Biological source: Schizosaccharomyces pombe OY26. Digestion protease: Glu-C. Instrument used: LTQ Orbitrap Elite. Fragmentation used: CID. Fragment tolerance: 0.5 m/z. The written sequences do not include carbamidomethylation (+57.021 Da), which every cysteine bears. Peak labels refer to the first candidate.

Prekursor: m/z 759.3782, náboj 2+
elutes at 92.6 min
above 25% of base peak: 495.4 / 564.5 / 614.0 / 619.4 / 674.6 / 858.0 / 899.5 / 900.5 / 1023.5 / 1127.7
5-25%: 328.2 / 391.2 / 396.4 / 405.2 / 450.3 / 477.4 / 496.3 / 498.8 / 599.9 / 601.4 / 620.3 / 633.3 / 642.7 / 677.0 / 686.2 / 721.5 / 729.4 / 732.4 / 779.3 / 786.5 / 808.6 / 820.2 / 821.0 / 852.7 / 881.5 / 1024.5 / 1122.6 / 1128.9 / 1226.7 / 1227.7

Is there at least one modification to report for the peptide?
The answer is no.

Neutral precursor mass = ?
In daltons, 1516.742, from (m/z − 1.00728) × 2.

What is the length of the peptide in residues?
It has 14 residues.

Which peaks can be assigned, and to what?
391.2 [y4], 619.4 [y6 +PM], 779.3 [y7 +C], 1023.5 [y9 +PF], 1122.6 [y10 +V], 674.6 [y12 2+ +PK], 396.4 [b4], 495.4 [b5 +V], 899.5 [b8 +PFC], 450.3 [b8 2+], 1127.7 [b10 +PM], 1226.7 [b11 +V], 614.0 [b11 2+], 601.4 [y6-H2O], 477.4 [b5-H2O], 721.5 [b7-H2O], 881.5 [b8-H2O], 564.5 [b10 2+ or a6], 496.3 [b5 M+1], 620.3 [y6 M+1], 900.5 [b8 M+1], 1024.5 [y9 M+1], 1227.7 [b11 M+1]

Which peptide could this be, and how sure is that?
{"LGPKVPFCPMVGSE": "99%"}

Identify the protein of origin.
RuvB-like helicase 1 (rvb1, Q9C0X6), residues 88 to 101.

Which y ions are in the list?
y4, y6, y7, y9, y10 and y12.

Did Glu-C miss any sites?
No, none.

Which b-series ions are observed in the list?
b4, b5, b8, b10 and b11.